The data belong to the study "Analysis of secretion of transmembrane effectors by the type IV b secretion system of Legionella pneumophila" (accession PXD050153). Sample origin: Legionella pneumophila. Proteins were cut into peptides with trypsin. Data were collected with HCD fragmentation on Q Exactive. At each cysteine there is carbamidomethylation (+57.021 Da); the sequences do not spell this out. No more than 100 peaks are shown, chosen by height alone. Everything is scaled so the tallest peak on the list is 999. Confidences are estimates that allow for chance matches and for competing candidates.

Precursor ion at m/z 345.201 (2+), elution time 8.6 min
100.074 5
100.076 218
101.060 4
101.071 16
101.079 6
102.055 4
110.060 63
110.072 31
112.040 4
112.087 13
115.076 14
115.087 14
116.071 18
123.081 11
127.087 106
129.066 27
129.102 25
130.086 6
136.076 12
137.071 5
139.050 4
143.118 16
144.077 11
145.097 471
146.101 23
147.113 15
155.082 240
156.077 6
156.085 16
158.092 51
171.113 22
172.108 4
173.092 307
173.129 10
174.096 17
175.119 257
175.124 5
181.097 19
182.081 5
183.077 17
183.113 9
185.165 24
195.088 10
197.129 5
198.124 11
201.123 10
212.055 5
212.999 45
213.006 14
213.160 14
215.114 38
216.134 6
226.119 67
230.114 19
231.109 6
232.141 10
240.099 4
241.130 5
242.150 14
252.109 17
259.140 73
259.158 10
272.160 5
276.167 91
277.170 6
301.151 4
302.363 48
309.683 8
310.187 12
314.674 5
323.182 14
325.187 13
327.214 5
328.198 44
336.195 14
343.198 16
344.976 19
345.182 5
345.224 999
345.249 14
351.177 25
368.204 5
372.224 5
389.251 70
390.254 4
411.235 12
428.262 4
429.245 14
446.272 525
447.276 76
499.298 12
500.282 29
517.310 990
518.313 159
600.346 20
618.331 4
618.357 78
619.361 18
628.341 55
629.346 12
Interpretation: ATAGITR
Assignment confidence: 99%
Modified residues: none | Monoisotopic mass: 688.3868 Da | Intensity explained: 64% | Cleavages seen: 6 of 6
Peak annotations: y1+ = 175.119, y2+ = 276.167, y3+ = 389.251, y4+ = 446.272, y5+ = 517.310, y5++ = 259.158, y6+ = 618.357, y6++ = 309.683, b2+ = 173.092, b4+ = 301.151, y1-NH3+ = 158.092, y2-NH3+ = 259.140, y3-NH3+ = 372.224, y4-H2O+ = 428.262, y4-NH3+ = 429.245, y5-H2O+ = 499.298, y5-NH3+ = 500.282, y6-H2O+ = 600.346, b2-H2O+ = 155.082, b3-H2O+ = 226.119, a2+ = 145.097, a3+ = 216.134, precursor-H2O++ = 336.195, int AG-CO = 101.071, int AG = 129.066, int GI-CO = 143.118, int GI = 171.113, int TAG = 230.114, int AGI = 242.150, int GIT = 272.160, int TAGI = 343.198, R-NH3 immonium = 112.087, a2+ isotope = 146.101, b2-H2O+ isotope = 156.085, b2+ isotope = 174.096, y2+ isotope = 277.170, y3+ isotope = 390.254, y4+ isotope = 447.276, y5+ isotope = 518.313, y6+ isotope = 619.361